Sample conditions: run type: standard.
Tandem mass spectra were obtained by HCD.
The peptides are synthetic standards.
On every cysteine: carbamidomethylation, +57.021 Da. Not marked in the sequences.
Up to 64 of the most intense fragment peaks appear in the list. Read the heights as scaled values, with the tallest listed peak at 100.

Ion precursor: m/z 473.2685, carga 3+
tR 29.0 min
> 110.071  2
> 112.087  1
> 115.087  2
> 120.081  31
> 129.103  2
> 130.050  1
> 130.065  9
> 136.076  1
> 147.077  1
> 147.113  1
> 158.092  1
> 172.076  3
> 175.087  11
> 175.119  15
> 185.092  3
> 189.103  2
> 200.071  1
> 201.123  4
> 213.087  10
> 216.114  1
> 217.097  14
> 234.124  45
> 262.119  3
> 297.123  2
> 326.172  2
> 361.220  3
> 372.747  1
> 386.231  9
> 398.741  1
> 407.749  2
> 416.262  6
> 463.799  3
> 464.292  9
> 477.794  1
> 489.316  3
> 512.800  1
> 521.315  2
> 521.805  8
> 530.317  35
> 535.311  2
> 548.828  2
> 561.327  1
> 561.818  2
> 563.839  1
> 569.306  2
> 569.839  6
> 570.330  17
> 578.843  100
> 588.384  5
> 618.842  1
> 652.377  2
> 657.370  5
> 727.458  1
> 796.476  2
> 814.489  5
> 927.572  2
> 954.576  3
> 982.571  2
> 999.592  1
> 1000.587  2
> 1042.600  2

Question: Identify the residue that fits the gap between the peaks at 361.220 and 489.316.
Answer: The gap equals 128.096 and corresponds to lysine (K), which has a residue mass of 128.095.

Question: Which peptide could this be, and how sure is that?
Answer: NFPDISRVKSVR
Reliability: confident, 99%
Could also be: nothing close

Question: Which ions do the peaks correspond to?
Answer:
112.087 → imm(R-NH3)
120.081 → imm(F)
158.092 → y1-NH3
175.119 → y1
185.092 → PD-CO internal
201.123 → IS internal
213.087 → PD internal
234.124 → a2
262.119 → b2
326.172 → PDI internal
361.220 → y3
372.747 → y6^2
386.231 → y10^3
407.749 → y7-NH3^2
416.262 → y7^2
463.799 → y8-H2O^2
464.292 → y8-NH3^2
489.316 → y4
521.315 → y9-H2O^2
521.805 → y9-NH3^2
530.317 → y9^2
569.306 → PDISR internal
569.839 → y10-H2O^2
570.330 → y10-NH3^2
578.843 → y10^2
588.384 → y5
652.377 → y11^2
727.458 → y6-NH3
814.489 → y7-NH3
927.572 → y8-NH3
1042.600 → y9-NH3